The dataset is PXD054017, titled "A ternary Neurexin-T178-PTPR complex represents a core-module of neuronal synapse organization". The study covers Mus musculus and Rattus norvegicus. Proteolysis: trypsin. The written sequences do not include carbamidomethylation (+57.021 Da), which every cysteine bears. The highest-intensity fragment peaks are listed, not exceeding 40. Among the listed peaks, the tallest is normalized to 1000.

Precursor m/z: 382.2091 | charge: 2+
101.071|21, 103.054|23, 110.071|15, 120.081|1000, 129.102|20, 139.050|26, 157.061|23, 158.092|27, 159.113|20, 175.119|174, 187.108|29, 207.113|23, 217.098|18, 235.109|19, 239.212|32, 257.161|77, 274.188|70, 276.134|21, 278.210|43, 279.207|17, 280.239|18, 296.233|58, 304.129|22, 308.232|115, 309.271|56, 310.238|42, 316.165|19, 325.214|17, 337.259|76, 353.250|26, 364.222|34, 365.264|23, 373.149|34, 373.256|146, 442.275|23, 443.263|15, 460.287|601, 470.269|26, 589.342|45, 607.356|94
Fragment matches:
175.119	y1 +R
274.188	y2 +V
373.256	y3 +V
460.287	y4 +S
607.356	y5 +F
157.061	b2 +(fo)-GA
304.129	b3 +F
158.092	y1-NH3
257.161	y2-NH3
442.275	y4-H2O
443.263	y4-NH3
589.342	y5-H2O
139.050	b2-H2O
373.149	b4-H2O
276.134	a3
159.113	internal-SV-CO
187.108	internal-SV
207.113	internal-FS-CO
217.098	internal-FS-H2O
235.109	internal-FS
120.081	immonium F
What it could be:
  (fo)-GAFSVVR	0.90
Mods: formylation on the N-terminus
Chemical formula: C34H54N10O10
Calculated monoisotopic mass: 762.4024 Da
Mass error: +1.6 ppm
Intensity explained: 79%
Cleavages seen: 5 of 6